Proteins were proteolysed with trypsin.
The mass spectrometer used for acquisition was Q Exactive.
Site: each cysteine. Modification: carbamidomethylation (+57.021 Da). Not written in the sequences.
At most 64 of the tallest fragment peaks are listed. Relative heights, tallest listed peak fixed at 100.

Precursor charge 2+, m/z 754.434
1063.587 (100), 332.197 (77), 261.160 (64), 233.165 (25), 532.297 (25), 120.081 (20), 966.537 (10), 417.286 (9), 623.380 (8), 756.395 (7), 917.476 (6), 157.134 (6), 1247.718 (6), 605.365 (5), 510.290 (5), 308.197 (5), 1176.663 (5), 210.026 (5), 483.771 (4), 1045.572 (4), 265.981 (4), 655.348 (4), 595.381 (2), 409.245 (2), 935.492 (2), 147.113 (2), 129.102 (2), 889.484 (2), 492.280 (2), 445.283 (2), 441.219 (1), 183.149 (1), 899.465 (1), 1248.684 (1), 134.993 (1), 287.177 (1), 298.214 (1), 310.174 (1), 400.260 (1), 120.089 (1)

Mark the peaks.
120.081: F immonium; 129.102: y1-H2O; 147.113: y1; 233.165: a2; 261.160: b2; 298.214: int(LAI); 308.197: int(IPP); 310.174: y2; 332.197: b3; 409.245: int(PPIT); 417.286: a4; 441.219: y3; 445.283: b4; 483.771: y8++; 510.290: int(PPITT); 532.297: y9++; 623.380: int(PPITTI); 655.348: y5; 756.395: y6; 966.537: y8; 1045.572: y9-H2O; 1063.587: y9; 1176.663: y10; 1247.718: y11

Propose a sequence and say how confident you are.
FLAIPPITTIMYK 99%

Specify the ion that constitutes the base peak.
The peak at m/z 1063.587 belongs to y9, i.e. the last 9 residues (PPITTIMYK), charge 1+.

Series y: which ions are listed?
y1, y2, y3, y5, y6, y8, y9, y10 and y11.

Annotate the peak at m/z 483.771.
m/z 483.771 is identified as y8++, representing the last 8 residues (PITTIMYK), charge 2+.